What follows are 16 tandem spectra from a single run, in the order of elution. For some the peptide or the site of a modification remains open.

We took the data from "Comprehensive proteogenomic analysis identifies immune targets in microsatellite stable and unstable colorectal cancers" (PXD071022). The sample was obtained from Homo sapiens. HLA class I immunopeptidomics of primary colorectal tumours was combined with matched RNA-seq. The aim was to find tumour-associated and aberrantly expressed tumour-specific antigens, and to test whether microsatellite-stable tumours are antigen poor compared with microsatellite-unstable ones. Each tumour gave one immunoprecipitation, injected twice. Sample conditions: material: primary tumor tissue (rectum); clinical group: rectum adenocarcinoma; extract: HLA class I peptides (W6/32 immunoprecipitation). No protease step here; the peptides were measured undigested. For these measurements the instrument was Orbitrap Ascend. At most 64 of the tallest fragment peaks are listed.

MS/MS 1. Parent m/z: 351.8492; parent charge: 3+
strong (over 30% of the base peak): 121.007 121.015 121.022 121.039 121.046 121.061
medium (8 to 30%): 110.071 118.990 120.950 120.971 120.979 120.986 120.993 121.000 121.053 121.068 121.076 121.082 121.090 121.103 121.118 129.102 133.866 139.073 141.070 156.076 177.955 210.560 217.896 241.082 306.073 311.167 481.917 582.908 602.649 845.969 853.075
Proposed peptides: not identified
Precursor neutral mass: 1052.526 Da

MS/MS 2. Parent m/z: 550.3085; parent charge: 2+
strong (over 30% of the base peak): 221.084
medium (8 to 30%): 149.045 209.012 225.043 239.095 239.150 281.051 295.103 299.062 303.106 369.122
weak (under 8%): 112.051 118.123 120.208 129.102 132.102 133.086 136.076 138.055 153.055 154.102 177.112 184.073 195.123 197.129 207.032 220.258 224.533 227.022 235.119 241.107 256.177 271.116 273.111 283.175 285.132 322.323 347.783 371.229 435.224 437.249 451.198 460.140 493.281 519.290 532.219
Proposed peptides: unknown
Precursor neutral mass: 1098.602 Da

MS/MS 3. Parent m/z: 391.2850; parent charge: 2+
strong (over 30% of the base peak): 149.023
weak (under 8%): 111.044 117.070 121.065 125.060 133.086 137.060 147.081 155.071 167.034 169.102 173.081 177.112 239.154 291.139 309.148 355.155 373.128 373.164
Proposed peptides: no reliable match
Precursor neutral mass: 780.555 Da

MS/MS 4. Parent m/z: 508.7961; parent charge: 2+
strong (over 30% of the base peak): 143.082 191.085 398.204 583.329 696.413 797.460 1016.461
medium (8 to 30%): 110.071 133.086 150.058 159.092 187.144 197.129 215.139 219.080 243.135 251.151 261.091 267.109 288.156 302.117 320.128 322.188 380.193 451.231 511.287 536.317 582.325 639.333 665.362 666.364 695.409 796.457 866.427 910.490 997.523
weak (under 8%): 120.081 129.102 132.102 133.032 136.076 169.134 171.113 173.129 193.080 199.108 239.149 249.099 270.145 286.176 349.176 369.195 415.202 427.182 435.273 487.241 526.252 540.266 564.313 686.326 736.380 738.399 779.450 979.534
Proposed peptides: unknown
Precursor neutral mass: 1015.578 Da

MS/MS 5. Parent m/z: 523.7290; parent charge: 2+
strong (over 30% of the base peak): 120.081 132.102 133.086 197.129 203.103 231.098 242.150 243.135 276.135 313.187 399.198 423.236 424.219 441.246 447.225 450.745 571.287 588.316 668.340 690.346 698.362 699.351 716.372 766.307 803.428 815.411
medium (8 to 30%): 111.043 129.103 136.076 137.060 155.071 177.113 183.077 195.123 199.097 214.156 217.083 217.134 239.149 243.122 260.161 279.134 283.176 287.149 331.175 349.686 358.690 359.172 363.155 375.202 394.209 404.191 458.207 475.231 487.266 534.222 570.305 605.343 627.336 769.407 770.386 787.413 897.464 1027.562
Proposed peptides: {"YPESGYSML": "40%"}
Precursor neutral mass: 1045.443 Da
Ions assigned: 132.102: y1, 136.076: immonium Y, 534.222: b5, 766.307: b7-18
Another precursor seems to contribute: QLAQFQAQL/2 at m/z 523.79, with 242.150: b2, 260.161: y2, 313.187: b3, 441.246: b4, 588.316: b5, 716.372: b6, 787.413: b7

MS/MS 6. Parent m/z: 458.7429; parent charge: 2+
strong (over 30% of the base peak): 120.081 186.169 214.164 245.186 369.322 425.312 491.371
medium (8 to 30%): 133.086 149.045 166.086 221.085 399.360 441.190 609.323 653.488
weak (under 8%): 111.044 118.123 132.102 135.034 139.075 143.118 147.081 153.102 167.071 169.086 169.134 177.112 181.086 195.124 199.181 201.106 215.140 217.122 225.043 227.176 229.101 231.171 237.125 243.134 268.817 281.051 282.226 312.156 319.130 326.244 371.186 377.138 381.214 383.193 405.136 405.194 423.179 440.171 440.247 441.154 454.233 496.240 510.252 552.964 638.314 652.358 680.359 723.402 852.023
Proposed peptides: {"LPSPVDAAF": "55%"}
Precursor neutral mass: 915.471 Da
Ions assigned: 120.081: immonium F, 166.086: y1, 237.125: y2, 609.323: b6, 680.359: b7

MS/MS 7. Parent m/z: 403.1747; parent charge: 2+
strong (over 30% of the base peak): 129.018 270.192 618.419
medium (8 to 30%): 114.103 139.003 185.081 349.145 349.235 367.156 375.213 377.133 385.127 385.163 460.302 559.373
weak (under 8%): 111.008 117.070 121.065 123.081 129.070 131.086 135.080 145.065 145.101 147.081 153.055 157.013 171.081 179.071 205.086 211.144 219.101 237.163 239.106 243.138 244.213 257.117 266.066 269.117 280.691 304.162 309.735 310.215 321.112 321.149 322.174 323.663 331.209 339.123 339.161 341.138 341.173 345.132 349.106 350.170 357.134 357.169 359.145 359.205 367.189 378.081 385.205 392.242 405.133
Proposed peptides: no reliable match
Precursor neutral mass: 804.335 Da

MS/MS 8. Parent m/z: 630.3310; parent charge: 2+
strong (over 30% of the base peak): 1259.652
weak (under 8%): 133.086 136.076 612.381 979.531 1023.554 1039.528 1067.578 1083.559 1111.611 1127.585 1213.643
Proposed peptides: none found
Precursor neutral mass: 1258.647 Da

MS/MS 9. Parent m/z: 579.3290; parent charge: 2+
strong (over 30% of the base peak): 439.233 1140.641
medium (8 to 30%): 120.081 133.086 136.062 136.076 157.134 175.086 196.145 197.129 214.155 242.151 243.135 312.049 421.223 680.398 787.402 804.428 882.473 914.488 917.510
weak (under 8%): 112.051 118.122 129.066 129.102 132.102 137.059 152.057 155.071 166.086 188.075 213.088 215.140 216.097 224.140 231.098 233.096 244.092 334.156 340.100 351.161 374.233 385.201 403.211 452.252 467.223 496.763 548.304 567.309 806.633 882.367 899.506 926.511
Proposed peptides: no confident match
Precursor neutral mass: 1156.643 Da

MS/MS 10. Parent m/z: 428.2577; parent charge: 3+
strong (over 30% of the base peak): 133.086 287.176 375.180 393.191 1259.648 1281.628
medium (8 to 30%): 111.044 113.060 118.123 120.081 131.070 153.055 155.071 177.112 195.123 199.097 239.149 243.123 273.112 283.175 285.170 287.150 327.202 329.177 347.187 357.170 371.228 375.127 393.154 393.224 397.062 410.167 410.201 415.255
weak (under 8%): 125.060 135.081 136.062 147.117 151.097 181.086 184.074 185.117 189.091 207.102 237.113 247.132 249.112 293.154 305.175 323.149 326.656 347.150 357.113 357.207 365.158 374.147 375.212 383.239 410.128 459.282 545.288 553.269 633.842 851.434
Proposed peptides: unidentified
Precursor neutral mass: 1281.751 Da

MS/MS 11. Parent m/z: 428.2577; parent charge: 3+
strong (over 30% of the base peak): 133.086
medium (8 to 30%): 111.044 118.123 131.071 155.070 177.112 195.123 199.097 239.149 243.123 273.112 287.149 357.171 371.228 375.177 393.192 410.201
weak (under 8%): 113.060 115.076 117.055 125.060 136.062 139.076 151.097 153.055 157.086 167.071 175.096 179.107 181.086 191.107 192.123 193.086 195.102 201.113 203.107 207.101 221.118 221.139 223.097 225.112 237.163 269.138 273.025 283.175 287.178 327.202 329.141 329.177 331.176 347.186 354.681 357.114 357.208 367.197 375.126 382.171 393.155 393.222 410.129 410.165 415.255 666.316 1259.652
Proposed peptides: no peptide assigned
Precursor neutral mass: 1281.751 Da

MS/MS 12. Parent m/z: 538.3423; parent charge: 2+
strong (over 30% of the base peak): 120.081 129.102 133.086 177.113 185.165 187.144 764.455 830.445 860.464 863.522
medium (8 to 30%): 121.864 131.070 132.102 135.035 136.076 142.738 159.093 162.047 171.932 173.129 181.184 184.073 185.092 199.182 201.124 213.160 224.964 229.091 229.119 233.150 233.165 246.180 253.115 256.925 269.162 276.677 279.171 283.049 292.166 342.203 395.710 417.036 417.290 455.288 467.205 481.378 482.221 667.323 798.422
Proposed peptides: {"VLELFKLTI": "75%"}
Precursor neutral mass: 1074.670 Da
Ions assigned: 120.081: immonium F, 132.102: y1, 185.165: a2, 213.160: b2, 233.150: y2, 342.203: b3, 455.288: b4, 863.522: y7

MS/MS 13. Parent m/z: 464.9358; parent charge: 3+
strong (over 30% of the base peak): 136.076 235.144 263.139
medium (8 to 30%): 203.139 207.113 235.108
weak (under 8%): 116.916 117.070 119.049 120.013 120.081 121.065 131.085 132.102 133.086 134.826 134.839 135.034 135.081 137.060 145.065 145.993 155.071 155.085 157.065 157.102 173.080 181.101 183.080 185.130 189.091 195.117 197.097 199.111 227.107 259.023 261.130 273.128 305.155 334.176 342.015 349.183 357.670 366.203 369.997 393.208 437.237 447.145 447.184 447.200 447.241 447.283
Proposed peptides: unknown
Precursor neutral mass: 1391.786 Da

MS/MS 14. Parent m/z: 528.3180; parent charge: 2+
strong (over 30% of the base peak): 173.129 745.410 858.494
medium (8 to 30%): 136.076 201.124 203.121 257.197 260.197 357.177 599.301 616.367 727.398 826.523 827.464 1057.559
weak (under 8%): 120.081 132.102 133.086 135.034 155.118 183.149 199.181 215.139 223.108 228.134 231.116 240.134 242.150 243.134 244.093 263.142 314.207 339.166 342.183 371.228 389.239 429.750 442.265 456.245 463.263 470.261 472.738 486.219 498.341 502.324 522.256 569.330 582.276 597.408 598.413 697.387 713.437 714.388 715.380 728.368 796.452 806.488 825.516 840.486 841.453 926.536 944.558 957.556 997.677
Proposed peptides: unassigned
Precursor neutral mass: 1054.621 Da

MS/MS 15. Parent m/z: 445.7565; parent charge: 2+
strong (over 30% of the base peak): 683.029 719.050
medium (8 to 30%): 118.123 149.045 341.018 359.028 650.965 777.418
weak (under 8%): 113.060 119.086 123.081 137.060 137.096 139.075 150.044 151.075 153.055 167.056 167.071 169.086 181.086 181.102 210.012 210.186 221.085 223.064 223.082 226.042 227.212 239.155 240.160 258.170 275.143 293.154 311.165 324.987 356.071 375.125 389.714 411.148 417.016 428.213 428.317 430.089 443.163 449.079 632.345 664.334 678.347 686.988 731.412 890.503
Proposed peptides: none found
Precursor neutral mass: 889.498 Da

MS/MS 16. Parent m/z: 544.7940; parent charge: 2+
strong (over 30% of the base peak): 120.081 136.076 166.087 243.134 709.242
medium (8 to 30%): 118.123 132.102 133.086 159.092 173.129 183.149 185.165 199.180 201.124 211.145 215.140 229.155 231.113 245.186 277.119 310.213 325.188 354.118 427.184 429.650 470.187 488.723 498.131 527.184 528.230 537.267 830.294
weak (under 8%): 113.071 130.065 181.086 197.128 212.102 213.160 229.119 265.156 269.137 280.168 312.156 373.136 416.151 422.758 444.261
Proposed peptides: unassigned
Precursor neutral mass: 1087.573 Da